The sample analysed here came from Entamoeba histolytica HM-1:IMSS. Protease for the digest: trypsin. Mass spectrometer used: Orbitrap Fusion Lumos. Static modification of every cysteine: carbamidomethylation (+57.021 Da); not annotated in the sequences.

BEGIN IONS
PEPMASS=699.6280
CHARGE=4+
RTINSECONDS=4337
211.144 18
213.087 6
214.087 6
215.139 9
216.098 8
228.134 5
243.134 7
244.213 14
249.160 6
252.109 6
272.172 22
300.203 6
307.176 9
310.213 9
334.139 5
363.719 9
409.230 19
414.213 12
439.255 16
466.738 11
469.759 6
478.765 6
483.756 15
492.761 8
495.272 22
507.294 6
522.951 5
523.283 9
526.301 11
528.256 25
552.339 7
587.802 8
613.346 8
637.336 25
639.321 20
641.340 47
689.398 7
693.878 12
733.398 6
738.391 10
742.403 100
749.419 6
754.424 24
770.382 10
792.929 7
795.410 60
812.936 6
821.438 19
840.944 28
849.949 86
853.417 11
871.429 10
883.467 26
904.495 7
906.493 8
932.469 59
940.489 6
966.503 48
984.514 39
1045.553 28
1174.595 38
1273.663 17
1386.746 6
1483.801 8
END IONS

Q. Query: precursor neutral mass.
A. A neutral mass of 2794.483 Da follows from (m/z − 1.00728) × 4.

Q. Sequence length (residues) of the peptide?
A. 25 residues long.

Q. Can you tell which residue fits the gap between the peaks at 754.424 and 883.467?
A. That is a gap of 129.043, so it matches glutamate (E) (residue mass 129.043).

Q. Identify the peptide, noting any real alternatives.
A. IYHNILETIGGTPLVELHGVTEHPR (99%)

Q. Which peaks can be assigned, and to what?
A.
211.144,int PL
215.139,int TI
216.098,int GGT
228.134,int NI
243.134,int LE
249.160,a2
252.109,int HN
272.172,y2
310.213,int PLV
409.230,y3
414.213,b3
439.255,int PLVE
466.738,y8^2
483.756,b8-H2O^2
492.761,b8^2
495.272,y13^3
523.283,y9^2
528.256,b4
552.339,int PLVEL
587.802,y10^2
613.346,a5
637.336,y11^2
639.321,y5
641.340,b5
689.398,int PLVELH
693.878,y12^2
733.398,y13-H2O^2
738.391,y6
742.403,y13^2
754.424,b6
792.929,y14^2
795.410,y7
821.438,y15^2
840.944,y16-H2O^2
849.949,y16^2
883.467,b7
906.493,y17^2
932.469,y8
966.503,b8-H2O
984.514,b8
1045.553,y9
1174.595,y10
1273.663,y11
1386.746,y12
1483.801,y13

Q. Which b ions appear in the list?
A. b3, b4, b5, b6, b7 and b8.